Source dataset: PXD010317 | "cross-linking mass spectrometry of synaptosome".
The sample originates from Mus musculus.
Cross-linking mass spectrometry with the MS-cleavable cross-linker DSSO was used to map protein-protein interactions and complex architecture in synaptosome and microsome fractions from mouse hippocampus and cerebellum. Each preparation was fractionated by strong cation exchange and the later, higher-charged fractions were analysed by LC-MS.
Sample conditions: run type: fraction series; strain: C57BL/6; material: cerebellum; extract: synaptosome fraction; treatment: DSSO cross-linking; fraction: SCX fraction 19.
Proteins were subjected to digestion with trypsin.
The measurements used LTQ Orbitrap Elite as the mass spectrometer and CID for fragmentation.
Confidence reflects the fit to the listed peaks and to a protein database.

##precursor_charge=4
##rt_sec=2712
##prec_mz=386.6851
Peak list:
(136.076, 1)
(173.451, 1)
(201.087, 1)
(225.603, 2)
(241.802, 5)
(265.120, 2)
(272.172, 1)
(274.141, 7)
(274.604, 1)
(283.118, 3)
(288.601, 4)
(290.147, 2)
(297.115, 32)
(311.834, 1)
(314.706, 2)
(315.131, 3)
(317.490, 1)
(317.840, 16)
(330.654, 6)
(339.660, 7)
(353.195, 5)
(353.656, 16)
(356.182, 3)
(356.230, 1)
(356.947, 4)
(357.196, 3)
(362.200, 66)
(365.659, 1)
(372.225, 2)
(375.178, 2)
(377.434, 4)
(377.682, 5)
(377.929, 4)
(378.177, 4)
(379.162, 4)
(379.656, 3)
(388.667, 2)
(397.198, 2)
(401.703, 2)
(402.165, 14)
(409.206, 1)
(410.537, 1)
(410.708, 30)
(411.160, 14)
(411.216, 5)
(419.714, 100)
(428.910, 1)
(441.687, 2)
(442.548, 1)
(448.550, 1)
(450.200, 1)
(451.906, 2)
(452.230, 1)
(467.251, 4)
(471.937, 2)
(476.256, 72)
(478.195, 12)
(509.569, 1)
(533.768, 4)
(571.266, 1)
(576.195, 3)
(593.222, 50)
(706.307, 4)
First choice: AENYDIS(fo)PADRHK
Posterior probability: 0.90
PTMs: formylation on S7 | Chemical formula: C65H98N20O24 | Monoisotopic mass: 1542.7063 Da | Mass error: +3.2 ppm | Share of listed intensity explained: 68% | Protein: Ubiquitin-like modifier-activating enzyme 1 (Uba1, Q02053) | Protein positions: 870-882 | Neutral mass: 1542.711 Da | Order not fixed by the main ion series: A1-E2, P8-K13
Peaks accounted for:
mz,ion
136.076,immonium Y
201.087,b2
241.802,y6+++
315.131,b3
317.840,y8+++
353.195,y6-H2O++
356.182,y9+++
362.200,y6++
410.537,y10+++
410.708,y7-H2O++
419.714,y7++
448.550,y11+++
450.200,a4
467.251,y8-H2O++
476.256,y8++
478.195,b4
533.768,y9++
576.195,b5-NH3
593.222,b5
706.307,b6